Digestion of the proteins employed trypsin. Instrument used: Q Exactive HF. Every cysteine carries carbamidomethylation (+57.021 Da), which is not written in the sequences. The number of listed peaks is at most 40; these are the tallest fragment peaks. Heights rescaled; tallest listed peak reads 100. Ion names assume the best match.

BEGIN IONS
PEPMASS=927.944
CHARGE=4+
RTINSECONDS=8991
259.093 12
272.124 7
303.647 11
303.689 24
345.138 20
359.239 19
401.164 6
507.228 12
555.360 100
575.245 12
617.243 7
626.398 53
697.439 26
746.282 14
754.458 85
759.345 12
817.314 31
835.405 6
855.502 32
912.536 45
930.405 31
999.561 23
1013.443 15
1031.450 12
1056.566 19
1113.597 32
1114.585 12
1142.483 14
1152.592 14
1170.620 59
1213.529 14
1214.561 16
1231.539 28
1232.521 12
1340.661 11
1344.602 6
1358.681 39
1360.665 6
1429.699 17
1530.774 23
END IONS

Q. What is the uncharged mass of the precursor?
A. Taking the proton mass 1.00728 off the m/z and then multiplying by 4 gives 3707.747 Da.

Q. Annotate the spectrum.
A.
359.239  y3
555.360  y5
626.398  y6
697.439  y7
754.458  y8
855.502  y9
912.536  y10
999.561  y11
1056.566  y12
1113.597  y13
1170.620  y14
1358.681  y16
1429.699  y17
1530.774  y18
272.124  b3
401.164  b4
617.243  b6
746.282  b7
817.314  b8
930.405  b9
1031.450  b10
1231.539  b12
1344.602  b13
1152.592  y14-H2O
1340.661  y16-H2O
1013.443  b10-H2O
1142.483  b11-H2O
1213.529  b12-H2O
259.093  internal-EE
345.138  internal-TGAD

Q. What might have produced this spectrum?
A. AAEESEEALTEALTGADMVFITAGMGGGSGTGAAPVIAR [90%]

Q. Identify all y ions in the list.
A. y3, y5, y6, y7, y8, y9, y10, y11, y12, y13, y14, y16, y17 and y18.

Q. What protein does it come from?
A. Cell division protein FtsZ (ftsZ, A0AAX1K0U4), residues 82 to 120.

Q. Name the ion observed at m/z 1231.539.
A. The m/z 1231.539 peak is b12, meaning the first 12 residues (AAEESEEALTEA), charge 1+.

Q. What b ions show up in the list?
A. b3, b4, b6, b7, b8, b9, b10, b12 and b13.